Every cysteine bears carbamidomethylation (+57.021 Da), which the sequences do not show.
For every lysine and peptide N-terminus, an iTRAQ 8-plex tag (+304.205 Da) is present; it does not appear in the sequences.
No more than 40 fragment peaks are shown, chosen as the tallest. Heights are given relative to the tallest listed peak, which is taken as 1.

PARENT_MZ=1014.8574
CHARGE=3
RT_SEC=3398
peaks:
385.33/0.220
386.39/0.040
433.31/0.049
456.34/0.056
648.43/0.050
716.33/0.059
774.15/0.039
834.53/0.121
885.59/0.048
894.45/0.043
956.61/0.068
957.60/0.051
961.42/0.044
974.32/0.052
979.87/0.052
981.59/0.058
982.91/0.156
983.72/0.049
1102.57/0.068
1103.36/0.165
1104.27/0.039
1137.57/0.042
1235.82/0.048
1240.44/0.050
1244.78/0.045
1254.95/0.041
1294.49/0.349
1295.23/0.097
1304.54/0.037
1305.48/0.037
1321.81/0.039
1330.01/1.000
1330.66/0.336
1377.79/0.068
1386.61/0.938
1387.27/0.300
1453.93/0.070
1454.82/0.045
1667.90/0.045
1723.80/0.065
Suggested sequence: QALVQYM(+15.99)EGLNVADYAASDQVALPR (fairly confident)
PTMs: oxidation on M7
Explained intensity: 59%
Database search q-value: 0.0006
Source protein: Zinc finger CCCH-type containing 7B (Zc3h7b, A0ABK0L6W0)
Residues whose order the peaks leave open: A2-L10, N11-A16, S18-Q20, P24-R25
Assigned peaks: 385.33: y3 | 386.39: y3 iso1 | 433.31: b1 | 456.34: y4 | 885.59: y8 | 956.61: y9 | 957.60: y9 iso1 | 1137.57: b7-NH3 | 1235.82: b20-H2O(2+) | 1244.78: b20(2+) | 1294.49: b21(2+) | 1330.01: b22(2+) | 1386.61: b23(2+) | 1453.93: b10 | 1454.82: b10 iso1

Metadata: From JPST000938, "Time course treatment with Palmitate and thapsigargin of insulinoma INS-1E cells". In terms of species, the sample is from Rattus rattus. Recorded for this sample: material: INS-1E insulinoma cells; strain: INS-1E. Protein digestion was performed with trypsin. Fragmentation: CID; instrument: LTQ Orbitrap Velos. Fragment tolerance: 0.5 m/z.